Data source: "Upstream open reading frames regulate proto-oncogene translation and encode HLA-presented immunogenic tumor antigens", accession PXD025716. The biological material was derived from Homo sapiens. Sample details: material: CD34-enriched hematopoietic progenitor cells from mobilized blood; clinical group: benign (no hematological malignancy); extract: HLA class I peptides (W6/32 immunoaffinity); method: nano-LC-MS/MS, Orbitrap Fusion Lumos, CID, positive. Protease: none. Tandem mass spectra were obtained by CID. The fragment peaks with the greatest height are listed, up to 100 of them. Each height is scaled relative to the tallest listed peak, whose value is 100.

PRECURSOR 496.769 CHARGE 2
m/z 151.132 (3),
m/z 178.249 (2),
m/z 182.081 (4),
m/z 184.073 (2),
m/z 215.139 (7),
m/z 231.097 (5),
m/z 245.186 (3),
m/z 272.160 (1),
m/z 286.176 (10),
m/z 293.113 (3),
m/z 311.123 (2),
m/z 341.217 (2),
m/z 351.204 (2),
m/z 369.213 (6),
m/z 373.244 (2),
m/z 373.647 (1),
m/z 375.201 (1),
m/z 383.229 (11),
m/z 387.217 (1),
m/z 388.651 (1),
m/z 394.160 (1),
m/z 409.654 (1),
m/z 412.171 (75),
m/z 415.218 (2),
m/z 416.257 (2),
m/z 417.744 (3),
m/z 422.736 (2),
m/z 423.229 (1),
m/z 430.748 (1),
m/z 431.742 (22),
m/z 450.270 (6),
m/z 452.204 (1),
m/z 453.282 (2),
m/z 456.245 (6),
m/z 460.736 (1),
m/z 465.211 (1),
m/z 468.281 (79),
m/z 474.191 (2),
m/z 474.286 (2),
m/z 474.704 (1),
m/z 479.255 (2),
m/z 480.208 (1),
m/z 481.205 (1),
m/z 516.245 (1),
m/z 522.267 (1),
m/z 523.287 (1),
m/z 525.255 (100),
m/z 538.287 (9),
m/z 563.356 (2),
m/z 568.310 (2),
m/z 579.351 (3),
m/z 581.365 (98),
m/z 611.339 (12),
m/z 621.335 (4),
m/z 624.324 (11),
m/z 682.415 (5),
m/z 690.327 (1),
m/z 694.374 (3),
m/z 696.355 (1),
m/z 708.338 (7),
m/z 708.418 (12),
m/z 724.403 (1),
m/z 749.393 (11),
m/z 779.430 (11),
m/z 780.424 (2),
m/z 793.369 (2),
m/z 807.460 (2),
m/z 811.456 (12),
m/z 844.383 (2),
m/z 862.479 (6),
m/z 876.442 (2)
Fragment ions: y1 (182.081), internal TL (215.139), internal TE (231.097), y2-18 (293.113), y2 (311.123), a4 (341.217), b4-18 (351.204), b4 (369.213), y3-18 (394.160), y3 (412.171), b5-18 (450.270), b5 (468.281), y4 (525.255), b6-18 (563.356), b6 (581.365), y5 (624.324), b7 (682.415), b8 (811.456)
Match: GPTLVITEY
Confidence: 99%
Other candidates: none in contention
Modified residues: none; Monoisotopic mass: 991.5226 Da; Bond coverage: 5 of 8; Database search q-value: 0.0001; Protein: Mast/stem cell growth factor receptor Kit (KIT, P10721); Species: Homo sapiens; Observed mass: 991.523 Da; Residues the ladder does not order: G1-L4
Likely interfering peptide: GHLDVVQLL, 2+, precursor 497.29. Ions: y2 (245.186), y3 (373.244), b5 (522.267), b6 (621.335), b7 (749.393), b8 (862.479)